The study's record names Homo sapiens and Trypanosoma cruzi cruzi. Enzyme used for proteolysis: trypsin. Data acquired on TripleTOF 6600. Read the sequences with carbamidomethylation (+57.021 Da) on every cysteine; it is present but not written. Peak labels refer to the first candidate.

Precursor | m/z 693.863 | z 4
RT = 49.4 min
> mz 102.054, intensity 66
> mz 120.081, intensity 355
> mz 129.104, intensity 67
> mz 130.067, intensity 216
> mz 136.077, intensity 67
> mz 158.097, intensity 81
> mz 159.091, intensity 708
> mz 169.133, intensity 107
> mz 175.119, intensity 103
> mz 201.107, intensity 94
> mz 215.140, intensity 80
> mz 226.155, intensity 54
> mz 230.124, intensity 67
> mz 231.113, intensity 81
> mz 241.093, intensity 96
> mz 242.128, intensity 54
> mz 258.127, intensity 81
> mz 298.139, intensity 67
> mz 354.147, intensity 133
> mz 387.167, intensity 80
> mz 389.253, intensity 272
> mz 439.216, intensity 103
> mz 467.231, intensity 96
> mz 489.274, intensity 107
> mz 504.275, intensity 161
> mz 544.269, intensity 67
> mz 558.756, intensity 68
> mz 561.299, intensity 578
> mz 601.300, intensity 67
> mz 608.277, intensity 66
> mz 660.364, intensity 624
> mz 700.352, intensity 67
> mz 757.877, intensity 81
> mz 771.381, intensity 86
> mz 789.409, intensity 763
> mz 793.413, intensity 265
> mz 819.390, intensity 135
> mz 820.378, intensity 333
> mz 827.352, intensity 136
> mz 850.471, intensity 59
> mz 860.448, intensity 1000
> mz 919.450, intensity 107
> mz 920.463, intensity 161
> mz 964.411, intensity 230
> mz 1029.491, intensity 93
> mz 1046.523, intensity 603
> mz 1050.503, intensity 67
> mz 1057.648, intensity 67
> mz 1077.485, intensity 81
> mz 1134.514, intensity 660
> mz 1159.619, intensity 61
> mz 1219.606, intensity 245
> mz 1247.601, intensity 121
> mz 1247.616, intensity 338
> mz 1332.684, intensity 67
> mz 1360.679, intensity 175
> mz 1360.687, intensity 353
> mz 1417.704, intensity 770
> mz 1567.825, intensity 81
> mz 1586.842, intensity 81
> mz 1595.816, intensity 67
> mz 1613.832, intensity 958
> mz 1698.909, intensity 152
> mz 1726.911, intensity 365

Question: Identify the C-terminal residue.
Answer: Arginine, R.

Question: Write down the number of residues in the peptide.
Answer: Peptide length = 25 residues.

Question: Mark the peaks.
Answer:
m/z 175.119: y_1
m/z 389.253: y_3
m/z 504.275: y_4
m/z 561.299: y_5
m/z 660.364: y_6
m/z 789.409: y_7
m/z 860.448: y_8
m/z 1046.523: y_9
m/z 1159.619: y_10
m/z 827.352: b_7
m/z 964.411: b_8
m/z 1077.485: b_9
m/z 1134.514: b_10
m/z 1247.601: b_11
m/z 1360.687: b_12
m/z 1417.704: b_13
m/z 757.877: b_14²⁺
m/z 1613.832: b_15
m/z 1726.911: b_16
m/z 544.269: y_5-NH3
m/z 1029.491: y_9-NH3
m/z 558.756: b_10-H2O²⁺
m/z 700.352: b_13-H2O²⁺
m/z 1595.816: b_15-H2O
m/z 102.054: a_1
m/z 1219.606: a_11
m/z 1332.684: a_12
m/z 1698.909: a_16
m/z 215.140: int(TI)
m/z 387.167: int(WAE)
m/z 159.091: Imm-W

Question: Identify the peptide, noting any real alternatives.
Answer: ERGPEEEHLGILGPVIWAEVGDTIR
Conf.: almost certain
Alternative assignments: none